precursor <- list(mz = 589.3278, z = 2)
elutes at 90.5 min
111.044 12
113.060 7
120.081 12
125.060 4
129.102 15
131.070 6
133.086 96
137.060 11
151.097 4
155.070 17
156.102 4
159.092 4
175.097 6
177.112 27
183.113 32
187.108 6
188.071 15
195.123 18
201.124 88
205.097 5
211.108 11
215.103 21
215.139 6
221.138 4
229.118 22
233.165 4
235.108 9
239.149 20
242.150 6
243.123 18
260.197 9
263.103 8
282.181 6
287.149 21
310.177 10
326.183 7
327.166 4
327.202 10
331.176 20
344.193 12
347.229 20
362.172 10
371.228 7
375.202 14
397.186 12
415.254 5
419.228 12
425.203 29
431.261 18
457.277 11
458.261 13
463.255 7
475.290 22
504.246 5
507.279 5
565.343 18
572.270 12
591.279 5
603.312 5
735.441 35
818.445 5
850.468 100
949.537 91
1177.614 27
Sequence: EVVDFIQSKI (99%)
Modifications: none
Formula: C54H88N12O17
Precursor mass error: +1.7 ppm
Share of listed intensity explained: 52%
Source protein: Protein phosphatase 1G (PPM1G, O15355)
Protein positions: 451-460
Organism: Homo sapiens
Precursor neutral mass: 1176.641 Da
Marked peaks:
| m/z | ion |
|---|---|
| 120.081 | immonium F |
| 187.108 | internal VD-CO |
| 201.124 | a2 |
| 211.108 | b2-H2O |
| 215.103 | internal VD |
| 229.118 | b2 |
| 235.108 | internal DF-CO |
| 242.150 | internal IQ |
| 260.197 | y2 |
| 263.103 | internal DF |
| 310.177 | b3-H2O |
| 326.183 | internal QSK-H2O |
| 344.193 | internal QSK |
| 347.229 | y3 |
| 362.172 | internal VDF |
| 425.203 | b4-H2O |
| 457.277 | y4-H2O |
| 458.261 | y4-NH3 |
| 475.290 | y4 |
| 504.246 | internal DFIQ |
| 572.270 | b5-H2O |
| 735.441 | y6 |
| 850.468 | y7 |
| 949.537 | y8 |

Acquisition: Species sampled: Homo sapiens. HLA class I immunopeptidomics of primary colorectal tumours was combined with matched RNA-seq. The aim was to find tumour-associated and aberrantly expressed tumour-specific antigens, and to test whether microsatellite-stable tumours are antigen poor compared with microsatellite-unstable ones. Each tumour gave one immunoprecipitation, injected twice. Conditions of this sample: material: primary tumor tissue (large intestine); clinical group: colorectal adenocarcinoma; extract: HLA class I peptides (W6/32 immunoprecipitation). The peptides under study were measured in the absence of a protease digestion step. Instrument used: Orbitrap Ascend.